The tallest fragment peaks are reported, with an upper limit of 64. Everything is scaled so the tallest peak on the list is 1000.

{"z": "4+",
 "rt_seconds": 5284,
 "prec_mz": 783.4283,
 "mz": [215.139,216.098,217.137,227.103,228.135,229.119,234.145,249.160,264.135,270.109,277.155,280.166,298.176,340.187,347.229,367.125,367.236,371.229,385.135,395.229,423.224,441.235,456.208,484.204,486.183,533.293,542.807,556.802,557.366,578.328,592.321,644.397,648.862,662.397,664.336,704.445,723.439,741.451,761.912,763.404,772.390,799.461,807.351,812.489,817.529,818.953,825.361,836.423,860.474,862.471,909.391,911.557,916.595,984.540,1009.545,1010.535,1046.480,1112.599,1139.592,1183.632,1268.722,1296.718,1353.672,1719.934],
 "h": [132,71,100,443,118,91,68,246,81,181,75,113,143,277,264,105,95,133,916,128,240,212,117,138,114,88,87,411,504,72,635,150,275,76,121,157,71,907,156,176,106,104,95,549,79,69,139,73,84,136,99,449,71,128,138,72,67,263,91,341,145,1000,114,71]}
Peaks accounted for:
347.229 → y3
557.366 → y5
644.397 → y6
741.451 → y7
371.229 → y7++
812.489 → y8
911.557 → y9
662.397 → b6
799.461 → b7
984.540 → b10
1112.599 → b11
556.802 → b11++
1183.632 → b12
592.321 → b12++
1296.718 → b13
648.862 → b13++
761.912 → b15++
723.439 → y7-H2O
395.229 → b4-NH3
1268.722 → a13
215.139 → int LT
227.103 → int PE
228.135 → int VQ
270.109 → int PDG
280.166 → int SPI-H2O
298.176 → int SPI
340.187 → int LPE
367.236 → int VVAP
385.135 → int PDGD
441.235 → int PELT
484.204 → int PDGDV
Match: ALVQIHHGGAQALPELTPDGDVVAPSPISLK - 0.90
Modified residues: none | Monoisotopic mass: 3129.6822 Da | Share of listed intensity explained: 73% | Cleavages seen: 13 of 30 | Neutral mass: 3129.684 Da | Order not fixed by the main ion series: A1-H6, G8-A10, P14-E15, L16-V22, P27-I28, S29-K31

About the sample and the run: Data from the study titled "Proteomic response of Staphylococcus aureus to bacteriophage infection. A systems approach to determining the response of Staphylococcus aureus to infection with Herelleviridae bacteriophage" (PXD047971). Sample source (organism): Staphylococcus aureus. Proteins were proteolysed with trypsin. Measured on Q Exactive HF.